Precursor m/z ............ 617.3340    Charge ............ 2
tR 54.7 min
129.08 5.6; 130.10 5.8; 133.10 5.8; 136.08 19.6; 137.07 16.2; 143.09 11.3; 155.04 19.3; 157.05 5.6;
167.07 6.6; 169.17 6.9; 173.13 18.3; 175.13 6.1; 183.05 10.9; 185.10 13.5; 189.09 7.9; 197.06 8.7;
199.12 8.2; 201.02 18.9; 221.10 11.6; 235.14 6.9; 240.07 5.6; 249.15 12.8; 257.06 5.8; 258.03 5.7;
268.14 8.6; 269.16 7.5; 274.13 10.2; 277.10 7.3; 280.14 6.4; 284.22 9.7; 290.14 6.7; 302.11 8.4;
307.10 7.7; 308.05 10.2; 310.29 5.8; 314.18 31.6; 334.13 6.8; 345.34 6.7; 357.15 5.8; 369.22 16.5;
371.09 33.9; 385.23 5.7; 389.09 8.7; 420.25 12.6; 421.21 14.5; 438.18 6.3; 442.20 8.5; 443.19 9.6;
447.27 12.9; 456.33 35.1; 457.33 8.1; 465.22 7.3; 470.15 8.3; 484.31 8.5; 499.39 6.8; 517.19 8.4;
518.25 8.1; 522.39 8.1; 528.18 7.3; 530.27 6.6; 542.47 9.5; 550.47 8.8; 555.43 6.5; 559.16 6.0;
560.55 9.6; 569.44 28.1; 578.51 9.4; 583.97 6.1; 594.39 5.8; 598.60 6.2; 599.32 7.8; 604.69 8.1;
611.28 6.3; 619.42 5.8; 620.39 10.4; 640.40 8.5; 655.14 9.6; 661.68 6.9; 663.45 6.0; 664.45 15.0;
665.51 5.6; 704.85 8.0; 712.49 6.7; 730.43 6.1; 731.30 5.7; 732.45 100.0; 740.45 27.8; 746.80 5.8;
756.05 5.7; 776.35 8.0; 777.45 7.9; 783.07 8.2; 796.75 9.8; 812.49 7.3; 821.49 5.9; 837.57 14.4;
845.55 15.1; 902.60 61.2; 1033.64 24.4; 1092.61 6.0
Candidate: EAMGIYISTLK[+8.0142]
Estimated probability: 0.99
Lower-ranked matches: n/a
Mods: a heavy SILAC label on K11
Formula: C49[13C]6H92N10[15N]2O17S
Explained intensity: 41%
Source protein: Activator of 90 kDa heat shock protein ATPase homolog 1 (AHSA1, O95433)
Residues: 146-156
Protein's organism: Homo sapiens
Measured neutral mass: 1232.653 Da
What each peak is:
155.04	y1
268.14	y2
369.22	y3
456.33	y4
569.44	y5
732.45	y6
845.55	y7
902.60	y8
1033.64	y9
201.02	b2
389.09	b4
183.05	b2-H2O
314.18	b3-H2O
371.09	b4-H2O
484.31	b5-H2O
173.13	a2
136.08	imm Y
457.33	y4 isotope

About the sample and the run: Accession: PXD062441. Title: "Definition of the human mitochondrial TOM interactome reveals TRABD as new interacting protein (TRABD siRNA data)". Derived from Homo sapiens. Sample conditions: strain: HEK293 Flp-In T-REx; material: whole cell lysate; medium: SILAC DMEM high glucose with 10% dialyzed FBS; time: 72 h after siRNA transfection; silac mix: TRABD siRNA versus non-targeting siRNA. The digesting enzyme was trypsin. Instrument: Orbitrap Ascend, HCD. Low-resolution MS/MS; allow 0.5 m/z on fragment masses.